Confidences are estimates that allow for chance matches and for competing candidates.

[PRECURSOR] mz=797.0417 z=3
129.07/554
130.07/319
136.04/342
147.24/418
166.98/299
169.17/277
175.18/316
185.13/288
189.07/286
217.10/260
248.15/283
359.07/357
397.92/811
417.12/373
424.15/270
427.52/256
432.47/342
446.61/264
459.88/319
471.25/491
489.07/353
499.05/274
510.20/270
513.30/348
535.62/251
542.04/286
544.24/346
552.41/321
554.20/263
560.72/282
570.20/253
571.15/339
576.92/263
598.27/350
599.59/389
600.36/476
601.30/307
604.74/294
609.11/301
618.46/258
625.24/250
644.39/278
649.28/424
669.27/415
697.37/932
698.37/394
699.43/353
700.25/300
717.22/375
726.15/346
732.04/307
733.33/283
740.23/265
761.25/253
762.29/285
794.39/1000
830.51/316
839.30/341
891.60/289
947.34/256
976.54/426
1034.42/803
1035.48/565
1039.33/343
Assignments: y1+ = 147.24 | y2+ = 248.15 | y3++ = 189.07 | y4+ = 513.30 | y5+ = 600.36 | y6+ = 697.37 | y7+ = 794.39 | b5+ = 598.27 | b6+ = 669.27 | y1-H2O+ = 129.07 | y9-H3PO4+ = 976.54 | a2+ = 169.17 | Imm-Y = 136.04 | y6+ isotope = 698.37
Sequence: VPYTHASTLSEELS(ph)PPSHQTK
Match confidence: very likely
Also possible: VPYTHASTLS(ph)EELSPPSHQTK [long shot]
Modifications: phosphorylation on S14
Molecular formula: C101H158N27O38P
Calculated monoisotopic mass: 2388.0999 Da
Error: +1.4 ppm
Intensity explained: 28%
Backbone bonds with an ion: 9 of 20
Source protein: Nuclear mitotic apparatus protein 1 (Numa1, E9Q7G0)
Protein positions: 154-174
Measured neutral mass: 2388.103 Da
Stretches of unproven order: V1-H5, S7-S14

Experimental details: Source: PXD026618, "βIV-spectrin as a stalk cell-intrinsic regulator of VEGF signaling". The analysed material came from Mus musculus. The study asks how the cytoskeletal protein betaIV-spectrin regulates sprouting angiogenesis and VEGF receptor 2 signaling. Proteomes and phosphoproteomes of control and betaIV-spectrin knockdown (shRNA) mouse embryonic endothelial cells were compared by label-free LC-MS/MS. Sample conditions: material: endothelial cells. The instrument in this experiment was Orbitrap Fusion Lumos. MS2 resolution: low (0.5 m/z tolerance).